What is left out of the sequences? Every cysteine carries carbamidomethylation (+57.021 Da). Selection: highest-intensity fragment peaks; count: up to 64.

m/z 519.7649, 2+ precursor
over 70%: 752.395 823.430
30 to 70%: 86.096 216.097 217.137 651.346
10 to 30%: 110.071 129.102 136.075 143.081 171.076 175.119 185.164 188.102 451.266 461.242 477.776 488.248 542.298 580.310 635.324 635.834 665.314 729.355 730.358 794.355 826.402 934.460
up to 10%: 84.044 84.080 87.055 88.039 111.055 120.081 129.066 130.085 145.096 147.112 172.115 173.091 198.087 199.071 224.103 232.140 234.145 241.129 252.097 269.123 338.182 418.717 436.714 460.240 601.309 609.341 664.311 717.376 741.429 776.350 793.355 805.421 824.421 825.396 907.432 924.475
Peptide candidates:
#1 NTATAEIYR	very high
PTMs: none | Formula: C44H71N13O16 | Theoretical neutral mass: 1037.5142 Da | Bonds covered: 8 of 8 | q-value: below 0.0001 | Protein match: Glutamate/leucine/phenylalanine/valine dehydrogenase family protein (TGME49_249390, S8EVN8) | Position in protein: 370-378 | Precursor neutral mass: 1037.515 Da | Residues whose order the peaks leave open: none
Interpreted peaks: 84.044 -> immonium E-H2O; 86.096 -> immonium L/I; 87.055 -> a1; 136.075 -> immonium Y; 145.096 -> internal-TA-CO; 173.091 -> internal-TA; 175.119 -> y1; 188.102 -> a2; 198.087 -> b2-H2O; 199.071 -> b2-NH3; 216.097 -> b2; 269.123 -> b3-H2O; 338.182 -> y2; 451.266 -> y3; 580.310 -> y4; 651.346 -> y5; 752.395 -> y6; 805.421 -> y7-H2O; 823.430 -> y7; 924.475 -> y8

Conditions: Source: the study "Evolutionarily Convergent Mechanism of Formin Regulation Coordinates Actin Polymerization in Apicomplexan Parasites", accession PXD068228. The biological material was derived from Toxoplasma gondii ME49. Conditions of this sample: strain: ME49; extract: in-gel tryptic digest. Protease used: trypsin. Spectra from Orbitrap Eclipse.